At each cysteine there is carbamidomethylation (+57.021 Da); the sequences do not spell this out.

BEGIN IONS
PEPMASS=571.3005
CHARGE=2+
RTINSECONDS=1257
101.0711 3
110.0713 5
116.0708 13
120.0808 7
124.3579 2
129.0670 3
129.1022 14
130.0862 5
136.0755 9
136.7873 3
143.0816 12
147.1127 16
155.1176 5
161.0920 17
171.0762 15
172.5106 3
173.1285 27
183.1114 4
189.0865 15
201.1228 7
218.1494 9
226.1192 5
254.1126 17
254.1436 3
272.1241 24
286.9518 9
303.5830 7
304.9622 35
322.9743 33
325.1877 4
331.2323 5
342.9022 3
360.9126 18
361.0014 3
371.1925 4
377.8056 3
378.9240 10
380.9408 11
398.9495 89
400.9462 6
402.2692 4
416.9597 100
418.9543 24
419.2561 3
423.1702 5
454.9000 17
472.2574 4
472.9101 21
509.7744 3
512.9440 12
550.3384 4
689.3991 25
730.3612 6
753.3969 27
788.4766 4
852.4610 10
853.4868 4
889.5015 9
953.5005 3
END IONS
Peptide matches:
#1 STTVGM(+15.99)FALAK 99%
PTMs: oxidation on M6
Calculated mass: 1140.5849 Da
Precursor error: +1.4 ppm
Bond coverage: 7 of 10
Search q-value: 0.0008
Order taken from the database: S1-T2, G5-F7
Fragment annotation:
immonium F	120.0808
y1-H2O	129.1022
y1-NH3	130.0862
y1	147.1127
a2	161.0920
b2-H2O	171.0762
b2	189.0865
y2-NH3	201.1228
y2	218.1494
b3-H2O	272.1241
y3	331.2323
b4-H2O	371.1925
y4	402.2692
int(GM(+15.99)FA)	423.1702
y7-CH4SO	689.3991
y7	753.3969
y8	852.4610
y9	953.5005

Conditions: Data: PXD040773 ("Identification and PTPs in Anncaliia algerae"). The biological material was derived from Anncaliia algerae. Experimental condition: material: purified polar tubes from germinated spores; extract: total extract: 2.5% SDS with 100 mM DTT. Protease for the digest: trypsin. Fragmentation by HCD; spectra measured on Q Exactive HF.